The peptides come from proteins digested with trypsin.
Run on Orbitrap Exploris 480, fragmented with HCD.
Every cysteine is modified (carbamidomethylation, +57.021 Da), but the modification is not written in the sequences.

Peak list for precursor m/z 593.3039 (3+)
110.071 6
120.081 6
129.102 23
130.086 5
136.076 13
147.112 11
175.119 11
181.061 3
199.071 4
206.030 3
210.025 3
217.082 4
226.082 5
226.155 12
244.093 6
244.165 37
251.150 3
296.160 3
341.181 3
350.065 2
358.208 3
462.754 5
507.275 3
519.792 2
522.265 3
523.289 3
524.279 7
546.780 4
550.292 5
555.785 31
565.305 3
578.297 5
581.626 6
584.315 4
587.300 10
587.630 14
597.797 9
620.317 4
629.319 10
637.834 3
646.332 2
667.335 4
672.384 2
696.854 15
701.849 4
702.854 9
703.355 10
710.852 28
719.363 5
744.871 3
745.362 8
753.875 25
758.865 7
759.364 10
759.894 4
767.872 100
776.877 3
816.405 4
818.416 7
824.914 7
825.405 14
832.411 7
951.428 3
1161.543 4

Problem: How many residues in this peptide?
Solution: 15 residues long.

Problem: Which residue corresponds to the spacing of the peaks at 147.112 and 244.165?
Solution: Gap 97.053: proline (P), residue mass 97.053.

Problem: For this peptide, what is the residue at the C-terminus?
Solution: Residue: lysine (K).

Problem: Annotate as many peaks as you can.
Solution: 767.872 b13++ | 244.165 y2+ | 555.785 b10++ | 710.852 b12++ | 129.102 y1-H2O+ | 587.630 p-NH3+++ | 136.076 imm Y | 226.155 y2-H2O+ | 147.112 y1+ | 587.300 p-H2O+++ | 629.319 b11++ | 703.355 y12-NH3++ 13C | 759.364 b13-NH3++ | 702.854 y12-NH3++ | 597.797 y10++ | 758.865 b13-H2O++ | 244.093 b2+ | 120.081 imm F | 226.082 b2-H2O+ | 462.754 b8++ | 550.292 y14+++ | 130.086 y1-NH3+ | 701.849 b12-H2O++ | 546.780 b10-H2O++ | 584.315 b5+ | 620.317 b11-H2O++ | 667.335 y11-NH3++ | 816.405 b14++ | 358.208 y3+

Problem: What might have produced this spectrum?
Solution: ENIARPSRADFYNPK
How sure: 99%
Other candidates: nothing close